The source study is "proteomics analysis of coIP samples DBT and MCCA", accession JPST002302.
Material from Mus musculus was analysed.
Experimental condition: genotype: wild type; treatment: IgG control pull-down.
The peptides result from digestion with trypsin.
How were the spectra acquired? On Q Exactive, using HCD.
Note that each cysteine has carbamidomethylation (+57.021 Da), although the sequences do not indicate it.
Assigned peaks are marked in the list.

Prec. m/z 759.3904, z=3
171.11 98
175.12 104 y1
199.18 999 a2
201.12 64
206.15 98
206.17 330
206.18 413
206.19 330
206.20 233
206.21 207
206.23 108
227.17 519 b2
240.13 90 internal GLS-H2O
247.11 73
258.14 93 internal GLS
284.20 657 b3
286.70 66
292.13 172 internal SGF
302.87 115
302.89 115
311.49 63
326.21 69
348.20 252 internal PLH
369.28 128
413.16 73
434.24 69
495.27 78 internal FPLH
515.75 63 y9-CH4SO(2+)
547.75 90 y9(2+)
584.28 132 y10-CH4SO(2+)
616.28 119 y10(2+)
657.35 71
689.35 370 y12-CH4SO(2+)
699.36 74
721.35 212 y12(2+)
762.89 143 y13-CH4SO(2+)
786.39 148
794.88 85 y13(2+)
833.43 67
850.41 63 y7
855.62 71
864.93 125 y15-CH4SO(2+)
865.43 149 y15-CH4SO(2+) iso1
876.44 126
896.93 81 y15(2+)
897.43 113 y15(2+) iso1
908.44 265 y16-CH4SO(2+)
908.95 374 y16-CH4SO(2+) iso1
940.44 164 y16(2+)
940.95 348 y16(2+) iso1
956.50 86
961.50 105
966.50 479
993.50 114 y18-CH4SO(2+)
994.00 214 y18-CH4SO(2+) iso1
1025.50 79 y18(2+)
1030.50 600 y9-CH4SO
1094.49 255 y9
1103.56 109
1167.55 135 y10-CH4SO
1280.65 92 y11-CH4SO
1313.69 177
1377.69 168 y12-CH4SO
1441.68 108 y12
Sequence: LLGLSGFFPLHPM[Oxidation]M[Oxidation]ITNAER
How sure: 0.99
Modified residues: oxidation on M13 and oxidation on M14 | Monoisotopic mass: 2275.1493 Da | Precursor mass error: +0.0 ppm | Matched intensity: 65% | Protein's organism: Mus musculus